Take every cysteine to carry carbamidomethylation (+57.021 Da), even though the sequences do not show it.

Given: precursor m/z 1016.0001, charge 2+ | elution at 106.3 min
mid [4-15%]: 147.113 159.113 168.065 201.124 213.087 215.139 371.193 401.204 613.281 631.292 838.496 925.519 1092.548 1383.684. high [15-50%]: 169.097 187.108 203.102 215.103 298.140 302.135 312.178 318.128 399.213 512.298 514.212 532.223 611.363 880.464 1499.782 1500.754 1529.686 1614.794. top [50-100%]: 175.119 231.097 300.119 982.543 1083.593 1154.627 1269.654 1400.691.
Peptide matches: {"TESVDVMDATGSNIVLSHR": 0.99}
Mods: none | Elemental formula: C83H139N25O32S | Calculated mass: 2029.9739 Da | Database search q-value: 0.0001 | From protein: NADH-ubiquinone oxidoreductase 75 kDa subunit, mitochondrial (nuo-5, Q9N4Y8) | Taxon: Caenorhabditis elegans | Order taken from the database: T1-E2, N13-I14
Annotated peaks:
159.113,SV-CO internal
169.097,SV-H2O internal
175.119,y1
187.108,SV internal
201.124,LS internal
203.102,a2
213.087,b2-H2O
215.103,VD internal
231.097,b2
300.119,b3-H2O
302.135,SVD internal
312.178,y2
318.128,b3
399.213,y3
401.204,SVDV internal
512.298,y4
514.212,b5-H2O
532.223,b5
611.363,y5
613.281,b6-H2O
631.292,b6
838.496,y7
925.519,y8
982.543,y9
1083.593,y10
1154.627,y11
1269.654,y12
1383.684,y13-NH3
1400.691,y13
1499.782,y14
1614.794,y15

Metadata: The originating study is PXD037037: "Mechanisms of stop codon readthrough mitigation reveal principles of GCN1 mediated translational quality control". Species listed for the study: Caenorhabditis elegans and Homo sapiens. The digest was prepared with trypsin. The instrument in this experiment was Q Exactive HF; ions were fragmented by HCD.